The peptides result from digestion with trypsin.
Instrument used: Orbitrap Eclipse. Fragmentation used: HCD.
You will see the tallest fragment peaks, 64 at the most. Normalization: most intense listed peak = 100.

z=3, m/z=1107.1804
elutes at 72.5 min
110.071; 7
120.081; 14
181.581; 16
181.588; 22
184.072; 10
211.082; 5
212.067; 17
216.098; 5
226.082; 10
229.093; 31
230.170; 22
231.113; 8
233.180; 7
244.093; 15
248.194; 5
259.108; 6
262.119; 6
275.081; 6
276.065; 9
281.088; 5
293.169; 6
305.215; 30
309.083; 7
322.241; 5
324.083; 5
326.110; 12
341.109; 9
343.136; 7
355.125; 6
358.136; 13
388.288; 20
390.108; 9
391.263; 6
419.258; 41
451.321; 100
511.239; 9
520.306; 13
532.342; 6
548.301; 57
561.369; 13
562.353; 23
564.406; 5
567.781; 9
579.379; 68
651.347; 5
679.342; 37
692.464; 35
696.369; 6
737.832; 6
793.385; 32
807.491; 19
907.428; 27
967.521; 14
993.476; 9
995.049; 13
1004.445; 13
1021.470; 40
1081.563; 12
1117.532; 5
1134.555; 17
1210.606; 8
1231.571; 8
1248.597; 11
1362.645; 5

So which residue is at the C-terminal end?
K (lysine).

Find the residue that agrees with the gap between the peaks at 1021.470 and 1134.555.
The gap comes to 113.085. The residue that fits is leucine or isoleucine (L/I), residue mass 113.084.

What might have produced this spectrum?
(+304.21)-NEMNNNLNNEFNNNEENC(+57.02)DIQK(+304.21)
Match confidence: firm, 99%

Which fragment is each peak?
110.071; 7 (unassigned)
120.081; 14 (imm(F))
181.581; 16 (unassigned)
181.588; 22 (unassigned)
184.072; 10 (unassigned)
211.082; 5 (unassigned)
212.067; 17 (unassigned)
216.098; 5 (internal NE-CO)
226.082; 10 (internal NE-H2O)
229.093; 31 (internal NN)
230.170; 22 (unassigned)
231.113; 8 (unassigned)
233.180; 7 (unassigned)
244.093; 15 (internal NE)
248.194; 5 (unassigned)
259.108; 6 (unassigned)
262.119; 6 (internal FN)
275.081; 6 (internal NC(+57.02))
276.065; 9 (internal C(+57.02)D)
281.088; 5 (unassigned)
293.169; 6 (unassigned)
305.215; 30 (whole tag)
309.083; 7 (unassigned)
322.241; 5 (unassigned)
324.083; 5 (unassigned)
326.110; 12 (unassigned)
341.109; 9 (unassigned)
343.136; 7 (internal NNN)
355.125; 6 (unassigned)
358.136; 13 (internal NNE)
388.288; 20 (unassigned)
390.108; 9 (internal NC(+57.02)D)
391.263; 6 (a1)
419.258; 41 (b1)
451.321; 100 (y1)
511.239; 9 (unassigned)
520.306; 13 (a2)
532.342; 6 (unassigned)
548.301; 57 (b2)
561.369; 13 (y2-H2O)
562.353; 23 (y2-NH3)
564.406; 5 (unassigned)
567.781; 9 (unassigned)
579.379; 68 (y2)
651.347; 5 (a3)
679.342; 37 (b3)
692.464; 35 (y3)
696.369; 6 (unassigned)
737.832; 6 (unassigned)
793.385; 32 (b4)
807.491; 19 (y4)
907.428; 27 (b5)
967.521; 14 (y5)
993.476; 9 (a6)
995.049; 13 (unassigned)
1004.445; 13 (b6-NH3)
1021.470; 40 (b6)
1081.563; 12 (y6)
1117.532; 5 (b7-NH3)
1134.555; 17 (b7)
1210.606; 8 (y7)
1231.571; 8 (b8-NH3)
1248.597; 11 (b8)
1362.645; 5 (b9)

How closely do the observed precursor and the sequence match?
The error is +2.0 ppm relative to the theoretical m/z of 1107.1782.